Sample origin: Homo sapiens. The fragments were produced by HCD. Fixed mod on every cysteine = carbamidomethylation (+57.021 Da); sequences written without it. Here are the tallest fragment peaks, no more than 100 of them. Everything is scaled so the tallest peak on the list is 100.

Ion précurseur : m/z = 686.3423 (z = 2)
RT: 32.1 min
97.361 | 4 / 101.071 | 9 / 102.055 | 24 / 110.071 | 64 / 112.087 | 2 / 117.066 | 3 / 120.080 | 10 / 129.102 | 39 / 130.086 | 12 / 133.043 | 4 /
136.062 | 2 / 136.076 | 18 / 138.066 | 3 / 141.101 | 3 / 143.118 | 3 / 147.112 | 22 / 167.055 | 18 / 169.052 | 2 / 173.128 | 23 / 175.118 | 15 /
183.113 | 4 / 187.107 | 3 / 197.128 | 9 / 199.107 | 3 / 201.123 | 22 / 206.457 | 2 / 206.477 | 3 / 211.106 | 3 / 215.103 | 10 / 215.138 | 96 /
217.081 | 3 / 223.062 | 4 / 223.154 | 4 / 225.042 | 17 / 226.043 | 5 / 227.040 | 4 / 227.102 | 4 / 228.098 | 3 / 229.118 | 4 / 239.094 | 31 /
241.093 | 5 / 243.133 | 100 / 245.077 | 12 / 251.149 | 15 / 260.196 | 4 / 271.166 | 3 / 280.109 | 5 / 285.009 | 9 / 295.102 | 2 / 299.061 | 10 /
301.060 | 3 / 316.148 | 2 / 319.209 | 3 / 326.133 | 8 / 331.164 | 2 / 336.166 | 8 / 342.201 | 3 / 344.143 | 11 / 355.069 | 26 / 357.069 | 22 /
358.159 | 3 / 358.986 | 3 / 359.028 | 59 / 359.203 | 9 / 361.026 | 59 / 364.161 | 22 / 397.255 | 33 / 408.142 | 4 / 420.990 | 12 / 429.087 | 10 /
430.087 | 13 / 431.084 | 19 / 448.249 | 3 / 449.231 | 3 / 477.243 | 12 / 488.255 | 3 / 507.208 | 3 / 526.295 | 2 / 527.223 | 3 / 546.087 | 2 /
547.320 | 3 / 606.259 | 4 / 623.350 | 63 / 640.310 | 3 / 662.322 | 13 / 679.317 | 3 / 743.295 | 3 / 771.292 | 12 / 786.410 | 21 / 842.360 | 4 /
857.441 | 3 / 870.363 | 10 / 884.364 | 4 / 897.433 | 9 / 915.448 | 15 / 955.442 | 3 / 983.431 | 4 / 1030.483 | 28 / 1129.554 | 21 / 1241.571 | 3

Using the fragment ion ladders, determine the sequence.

The precursor is at m/z 686.3423, its charge is 2+, and its neutral mass is 1370.670 Da.

y series, C-terminal residue first, counted from water plus a proton (19.018):
y1 147.112: +128.094 = K
y2 260.196: +113.084 = L/I
y3 397.255: +137.059 = H
y4 526.295: +129.040 = E
y5 623.350: +97.055 = P
y6 786.410: +163.060 = Y
y7 915.448: +129.038 = E
y8 1030.483: +115.035 = D
y9 1129.554: +99.071 = V
Remaining mass between the last y ion and MH+: 242.12 = a gap (could be E + L/I, or K + N, in either order)

b ions: N-terminus first, starting mass one proton (1.007):
b2 243.133: +242.126 = a gap (could be E + L/I, or K + N, in either order)
b3 342.201: +99.068 = V

Result: (242.126 Da)VDEYPEHLK, incomplete where a mass is shown. Read L as L or I.

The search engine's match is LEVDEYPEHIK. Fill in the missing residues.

LE accounts for the 242.126 gap (calc. 242.127).
Calculated mass 1370.672 Da; observed 1370.670 Da.

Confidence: 99%
Peak labels:
- E immonium, 102.055
- H immonium, 110.071
- y1-18, 129.102
- y1-17, 130.086
- Y immonium, 136.076
- y1, 147.112
- int VD-28, 187.107
- int PE-28, 199.107
- int EV-28, 201.123
- int EV-18, 211.106
- int VD, 215.103
- a2, 215.138
- int DE-28, 217.081
- int HI-28, 223.154
- int PE, 227.102
- int EV, 229.118
- b2, 243.133
- int DE, 245.077
- int HI, 251.149
- y2, 260.196
- int EVD-18, 326.133
- b3, 342.201
- int EVD, 344.143
- int PEH, 364.161
- y3, 397.255
- int DEY, 408.142
- int PEHI, 477.243
- int VDEY, 507.208
- y4, 526.295
- int YPEH, 527.223
- y5, 623.350
- y6, 786.410
- y7, 915.448
- y8, 1030.483
- y9, 1129.554
- y10-17, 1241.571